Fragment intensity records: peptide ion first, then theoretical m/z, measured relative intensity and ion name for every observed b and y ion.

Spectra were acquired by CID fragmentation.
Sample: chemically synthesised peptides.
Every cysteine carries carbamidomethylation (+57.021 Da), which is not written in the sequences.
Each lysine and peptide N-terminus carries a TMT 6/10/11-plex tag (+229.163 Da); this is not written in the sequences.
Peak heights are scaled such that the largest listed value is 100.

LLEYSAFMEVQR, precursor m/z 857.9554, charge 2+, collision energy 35
303.18;4 = y2
343.25;80 = b1
402.25;29 = y3
440.72;2 = y7++
456.34;40 = b2
531.29;8 = y4
585.38;81 = b3
630.29;5 = y10++
662.33;19 = y5
686.83;8 = y11++
748.44;40 = b4
809.40;22 = y6
835.48;49 = b5
880.43;23 = y7
906.51;40 = b6
967.47;42 = y8
1053.58;53 = b7
1130.53;84 = y9
1184.62;19 = b8
1259.57;63 = y10
1313.66;48 = b9
1372.66;100 = y11
1412.73;22 = b10
1540.79;21 = b11

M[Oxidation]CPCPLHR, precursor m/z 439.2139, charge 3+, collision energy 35
175.12;6 = y1
261.66;11 = y4++
312.18;7 = y2
377.21;5 = b1
390.20;9 = y6++
425.26;9 = y3
522.31;100 = y4
537.24;50 = b2
571.26;13 = b7++
634.29;1 = b3
682.35;3 = y5
779.40;2 = y6
794.32;5 = b4

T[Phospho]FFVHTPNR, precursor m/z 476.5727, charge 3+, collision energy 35
175.12;12 = y1
193.61;2 = y3++
244.13;2 = y4++
289.16;3 = y2
312.66;48 = y5++
362.20;17 = y6++
386.21;100 = y3
411.18;23 = b1
435.73;11 = y7++
487.26;99 = y4
509.27;31 = y8++
521.75;34 = b6++
558.25;12 = b2
570.28;6 = b7++
624.32;58 = y5
627.30;17 = b8++
705.32;54 = b3
723.39;5 = y6
804.39;74 = b4

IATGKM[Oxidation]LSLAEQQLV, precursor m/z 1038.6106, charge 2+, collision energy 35
343.25;3 = b1
414.29;3 = b2
487.29;1 = y4
515.34;3 = b3
595.37;1 = b7++
638.89;5 = b8++
695.43;7 = b9++
730.95;9 = b10++
752.93;1 = y11++
781.44;1 = y12++
795.47;20 = b11++
859.50;32 = b12++
887.48;1 = y8
923.53;100 = b13++
929.62;6 = b5
980.07;76 = b14++
1076.65;3 = b6
1189.74;5 = b7
1276.77;4 = b8
1389.85;5 = b9
1460.89;5 = b10
1561.88;2 = y12
1589.93;5 = b11
1662.93;2 = y13
1717.99;2 = b12
1733.97;3 = y14

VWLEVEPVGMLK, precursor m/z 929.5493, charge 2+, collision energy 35
329.24;16 = b1
376.28;13 = y1
489.36;10 = y2
515.32;23 = b2
620.40;5 = y3
628.40;23 = b3
677.42;21 = y4
757.44;49 = b4
776.49;4 = y5
856.51;37 = b5
873.54;100 = y6
985.56;77 = b6
1002.59;31 = y7
1082.61;3 = b7
1101.65;31 = y8
1181.68;9 = b8
1230.70;26 = y9
1238.70;4 = b9
1343.78;20 = y10
1369.74;7 = b10
1482.82;8 = b11
1529.86;30 = y11

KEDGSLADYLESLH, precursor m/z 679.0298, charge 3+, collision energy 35
269.16;3 = y2
356.19;5 = y3
358.74;3 = b2++
416.25;30 = b3++
444.76;2 = b4++
474.23;3 = y8++
485.24;4 = y4
488.28;4 = b5++
530.77;3 = y9++
544.82;8 = b6++
574.29;2 = y10++
580.34;11 = b7++
587.43;2 = b1
598.32;4 = y5
637.85;100 = b8++
660.31;12 = y12++
719.38;56 = b9++
724.83;2 = y13++
761.38;10 = y6
775.93;43 = b10++
831.50;12 = b3
840.45;61 = b11++
876.41;20 = y7
883.96;61 = b12++
940.51;45 = b13++
947.45;2 = y8
975.55;2 = b5
1088.64;2 = b6
1204.58;6 = y11
1274.70;1 = b8

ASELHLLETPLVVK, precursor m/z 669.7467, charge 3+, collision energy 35
344.25;2 = y4++
376.28;18 = y1
384.22;24 = b5++
392.78;8 = y5++
440.76;40 = b6++
443.30;2 = y6++
475.34;36 = y2
497.30;28 = b7++
517.28;12 = b3
561.82;62 = b8++
574.41;19 = y3
612.35;100 = b9++
620.91;2 = y9++
630.37;7 = b4
687.50;8 = y4
689.44;1 = y10++
717.41;28 = b11++
745.98;4 = y11++
767.42;40 = b5
784.55;100 = y5
816.48;22 = b13++
880.51;7 = b6
885.60;21 = y6
993.59;1 = b7
1014.64;10 = y7
1122.64;4 = b8
1127.72;6 = y8
1223.68;6 = b9
1240.81;1 = y9

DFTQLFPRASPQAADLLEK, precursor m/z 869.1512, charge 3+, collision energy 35
345.20;10 = b1
376.28;15 = y1
492.27;4 = b2
505.32;11 = y2
593.31;4 = b3
607.35;2 = y9++
617.84;4 = b8++
618.40;16 = y3
653.36;2 = b9++
696.88;7 = b10++
721.37;13 = b4
731.49;46 = y4
764.44;1 = y12++
809.43;11 = b12++
812.96;18 = y13++
834.46;19 = b5
844.95;8 = b13++
846.51;11 = y5
880.47;5 = b14++
886.50;10 = y14++
917.55;8 = y6
937.98;100 = b15++
943.04;10 = y15++
981.52;22 = b6
988.59;7 = y7
994.53;16 = b16++
1007.07;3 = y16++
1051.07;15 = b17++
1057.59;13 = y17++
1115.59;21 = b18++
1116.65;12 = y8
1131.13;27 = y18++
1213.70;8 = y9
1300.73;3 = y10
1371.77;2 = y11
1392.75;2 = b10
1874.96;1 = b15

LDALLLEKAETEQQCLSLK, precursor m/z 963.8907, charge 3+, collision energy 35
343.25;9 = b1
345.24;7 = y4++
376.28;36 = y1
458.28;61 = b2
489.36;20 = y2
529.32;26 = b3
576.39;37 = y3
642.40;33 = b4
677.94;42 = b8++
689.48;27 = y4
713.46;34 = b9++
755.49;35 = b5
768.40;2 = y11++
777.98;85 = b10++
828.50;49 = b11++
849.51;41 = y5
868.57;38 = b6
893.02;60 = b12++
947.03;40 = y12++
977.57;11 = y6
997.61;29 = b7
1011.55;26 = y13++
1021.08;53 = b14++
1068.09;44 = y14++
1101.10;33 = b15++
1105.62;24 = y7
1124.63;44 = y15++
1157.64;30 = b16++
1181.18;13 = y16++
1201.16;14 = b17++
1216.70;100 = y17++
1234.67;17 = y8
1257.70;9 = b18++
1274.21;23 = y18++
1335.71;35 = y9
1354.87;8 = b8
1425.91;4 = b9
1464.76;14 = y10
1535.79;12 = y11
1554.95;5 = b10
1656.00;2 = b11
1785.04;4 = b12
1893.05;1 = y12

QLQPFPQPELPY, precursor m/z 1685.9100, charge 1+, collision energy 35
471.31;2 = b2
599.37;30 = b3
618.31;4 = y5
696.42;6 = b4
843.49;60 = b5
940.55;2 = b6
990.49;2 = y8
1068.60;60 = b7
1087.55;31 = y9
1165.66;1 = b8
1215.60;3 = y10
1294.70;40 = b9
1328.69;5 = y11
1407.78;100 = b10
1504.84;5 = b11

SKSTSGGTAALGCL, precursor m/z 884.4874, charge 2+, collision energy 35
292.13;1 = y2
462.24;2 = y4
532.31;2 = b7++
533.28;2 = y5
582.83;13 = b8++
604.31;5 = y6
618.35;41 = b9++
653.87;100 = b10++
674.46;2 = b2
710.41;61 = b11++
738.92;31 = b12++
761.49;1 = b3
762.38;1 = y8
819.40;36 = y9
862.54;5 = b4
949.57;3 = b5
1006.59;2 = b6
1007.48;2 = y11
1063.61;2 = b7
1164.66;5 = b8
1235.70;10 = b9
1306.74;9 = b10
1419.82;3 = b11
1476.84;4 = b12

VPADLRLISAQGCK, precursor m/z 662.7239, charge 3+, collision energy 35
329.24;16 = b1
376.28;2 = y1
441.27;5 = b6++
497.33;1 = b3
536.31;2 = y2
554.36;1 = b8++
593.33;5 = y3
612.36;62 = b4
631.37;2 = y9++
633.39;2 = b10++
687.91;100 = y10++
721.39;2 = y4
792.42;2 = y5
829.47;56 = y13++
879.46;10 = y6
992.54;1 = y7
1105.62;1 = y8
1107.71;1 = b8

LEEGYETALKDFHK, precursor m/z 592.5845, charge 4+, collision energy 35
257.17;36 = y2++
330.71;61 = y3++
343.25;2 = b1
376.28;48 = y1
378.23;4 = y5+++
388.22;6 = y4++
415.93;9 = y6+++
439.61;11 = y7+++
472.30;9 = b2
473.29;44 = y8+++
513.33;47 = y2
516.30;8 = y9+++
566.85;41 = y5++
570.66;29 = y10+++
601.34;8 = b3
623.39;33 = y6++
632.68;5 = y12+++
658.36;73 = b4
660.40;14 = y3
664.69;22 = b13+++
675.69;4 = y13+++
709.43;52 = y8++
773.95;22 = y9++
775.43;20 = y4
796.95;7 = b10++
821.42;29 = b5
854.46;81 = b11++
855.48;100 = y10++
928.00;27 = b12++
948.52;1 = y12++
950.47;18 = b6
1051.51;3 = b7
1122.55;5 = b8